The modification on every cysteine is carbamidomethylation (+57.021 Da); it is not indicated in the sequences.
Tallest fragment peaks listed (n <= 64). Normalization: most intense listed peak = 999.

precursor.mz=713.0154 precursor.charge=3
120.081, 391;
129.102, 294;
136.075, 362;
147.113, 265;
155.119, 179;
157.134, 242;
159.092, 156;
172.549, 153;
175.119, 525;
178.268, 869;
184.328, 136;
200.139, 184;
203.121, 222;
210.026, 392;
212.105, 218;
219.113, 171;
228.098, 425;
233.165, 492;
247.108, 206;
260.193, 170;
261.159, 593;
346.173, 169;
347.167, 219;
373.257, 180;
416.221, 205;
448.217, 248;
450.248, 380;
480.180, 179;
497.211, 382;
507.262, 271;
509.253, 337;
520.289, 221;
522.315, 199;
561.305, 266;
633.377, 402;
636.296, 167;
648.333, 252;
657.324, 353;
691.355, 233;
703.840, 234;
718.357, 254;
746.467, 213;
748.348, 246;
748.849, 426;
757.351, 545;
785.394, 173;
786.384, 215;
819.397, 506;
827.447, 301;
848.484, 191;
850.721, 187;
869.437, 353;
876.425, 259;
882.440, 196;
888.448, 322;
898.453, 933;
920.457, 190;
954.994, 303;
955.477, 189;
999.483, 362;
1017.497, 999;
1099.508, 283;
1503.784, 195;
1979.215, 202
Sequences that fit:
1) FLYTVPNGNNPTGNSLTGDR (confidence 99%)
Elemental formula: C92H141N27O32
Mass error: +0.4 ppm
Intensity explained: 39%
Backbone bonds with an ion: 10 of 19
Measured neutral mass: 2136.024 Da
Stretches of unproven order: F1-L2, Y3-V5, P6-N10, G13-N14, G18-D19
Fragment ions: F immonium = 120.081; Y immonium = 136.075; y1 = 175.119; a2 = 233.165; b2 = 261.159; y3 = 347.167; y4 = 448.217; internal PNGNN = 497.211; b4-18 = 507.262; y10^2 = 509.253; y5 = 561.305; y6 = 648.333; y15-18^2 = 748.348; y15-17^2 = 748.849; y15^2 = 757.351; y8 = 819.397; y9 = 920.457; y10-18 = 999.483; y10 = 1017.497

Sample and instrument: Taxon: Mus musculus. Sample details: material: liver; time: adult; extract: 80S ribosome (monosome) proteins. Digestion protease: trypsin. Peptides were fragmented with HCD and the spectra were recorded on Orbitrap Fusion Lumos.